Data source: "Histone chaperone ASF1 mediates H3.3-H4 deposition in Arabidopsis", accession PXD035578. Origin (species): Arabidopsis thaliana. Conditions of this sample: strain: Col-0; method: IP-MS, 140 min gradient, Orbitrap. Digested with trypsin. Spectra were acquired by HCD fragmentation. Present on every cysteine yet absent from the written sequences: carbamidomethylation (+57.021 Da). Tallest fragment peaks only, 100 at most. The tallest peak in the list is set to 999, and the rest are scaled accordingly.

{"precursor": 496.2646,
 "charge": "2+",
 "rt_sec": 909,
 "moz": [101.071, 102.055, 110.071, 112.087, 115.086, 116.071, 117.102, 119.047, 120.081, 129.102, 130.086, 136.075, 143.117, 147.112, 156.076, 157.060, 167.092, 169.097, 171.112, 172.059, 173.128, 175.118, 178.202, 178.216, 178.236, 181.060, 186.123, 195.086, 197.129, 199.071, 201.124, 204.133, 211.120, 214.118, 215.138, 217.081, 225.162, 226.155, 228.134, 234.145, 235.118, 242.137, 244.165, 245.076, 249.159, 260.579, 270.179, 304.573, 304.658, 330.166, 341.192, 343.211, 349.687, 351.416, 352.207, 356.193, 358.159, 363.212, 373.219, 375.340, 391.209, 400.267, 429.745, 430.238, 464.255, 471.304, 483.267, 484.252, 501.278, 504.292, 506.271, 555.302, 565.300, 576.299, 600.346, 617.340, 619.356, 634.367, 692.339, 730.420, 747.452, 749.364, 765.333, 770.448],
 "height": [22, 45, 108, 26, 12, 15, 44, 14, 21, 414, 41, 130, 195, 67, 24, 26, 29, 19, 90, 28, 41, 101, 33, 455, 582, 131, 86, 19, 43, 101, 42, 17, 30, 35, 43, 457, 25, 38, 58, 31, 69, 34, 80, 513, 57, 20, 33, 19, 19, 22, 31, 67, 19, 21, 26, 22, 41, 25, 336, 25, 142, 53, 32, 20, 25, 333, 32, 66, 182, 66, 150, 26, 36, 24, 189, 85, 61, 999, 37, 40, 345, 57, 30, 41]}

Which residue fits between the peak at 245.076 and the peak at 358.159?
Gap: 113.083 | Match: leucine or isoleucine (L/I) | Residue mass: 113.084

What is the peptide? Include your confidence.
DEIYARPK (very high, 99%)

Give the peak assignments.
102.055 imm E, 112.087 imm R-NH3, 129.102 y1-H2O+, 130.086 y1-NH3+, 136.075 imm Y, 147.112 y1+, 217.081 a2+, 226.155 y2-H2O+, 244.165 y2+, 245.076 b2+, 330.166 a3+, 358.159 b3+, 391.209 int(YAR), 400.267 y3+, 429.745 y7-H2O++, 430.238 y7-NH3++, 471.304 y4+, 504.292 int(IYAR), 617.340 y5-NH3+, 634.367 y5+, 730.420 y6-NH3+, 747.452 y6+